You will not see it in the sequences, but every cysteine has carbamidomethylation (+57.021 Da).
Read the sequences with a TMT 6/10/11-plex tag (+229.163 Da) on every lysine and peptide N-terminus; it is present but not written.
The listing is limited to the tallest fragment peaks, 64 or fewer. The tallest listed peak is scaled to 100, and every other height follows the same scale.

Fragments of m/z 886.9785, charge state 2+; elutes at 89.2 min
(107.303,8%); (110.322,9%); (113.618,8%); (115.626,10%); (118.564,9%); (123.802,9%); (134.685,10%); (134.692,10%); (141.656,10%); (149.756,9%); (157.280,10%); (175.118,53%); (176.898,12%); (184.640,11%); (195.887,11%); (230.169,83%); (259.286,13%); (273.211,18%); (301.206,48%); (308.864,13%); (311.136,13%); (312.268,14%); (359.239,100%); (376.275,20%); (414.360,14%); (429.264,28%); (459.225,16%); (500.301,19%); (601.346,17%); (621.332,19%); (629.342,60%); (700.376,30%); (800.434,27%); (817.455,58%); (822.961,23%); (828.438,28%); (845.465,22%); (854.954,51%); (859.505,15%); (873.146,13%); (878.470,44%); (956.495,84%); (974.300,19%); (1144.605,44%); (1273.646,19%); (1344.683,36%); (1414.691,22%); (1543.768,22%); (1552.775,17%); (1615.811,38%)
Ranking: {"AQAEAQQPVFDALR": "high"}
Calculated mass: 1771.9420 Da
Error: +0.3 ppm
Bonds covered: 10 of 13
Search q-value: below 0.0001
Protein: Plectin (PYGM, A0ABI7VTX6)
Residues whose order the peaks leave open: P8-V9, F10-D11, A12-L13
Fragment annotation: 175.118 (y1), 359.239 (y3), 621.332 (y5), 817.455 (y7), 1144.605 (y10), 1273.646 (y11), 1344.683 (y12), 301.206 (b1), 429.264 (b2), 500.301 (b3), 629.342 (b4), 700.376 (b5), 828.438 (b6), 956.495 (b7), 800.434 (y7-NH3), 273.211 (a1), 601.346 (a4), 459.225 (internal PVFD), 230.169 (cleaved tag)

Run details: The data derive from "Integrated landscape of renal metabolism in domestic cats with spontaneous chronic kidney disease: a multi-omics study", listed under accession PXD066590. The sample is from Felis catus. Sample details: material: kidney cortex. The sample was digested using trypsin. The experiment used Orbitrap Fusion Lumos as its mass spectrometer.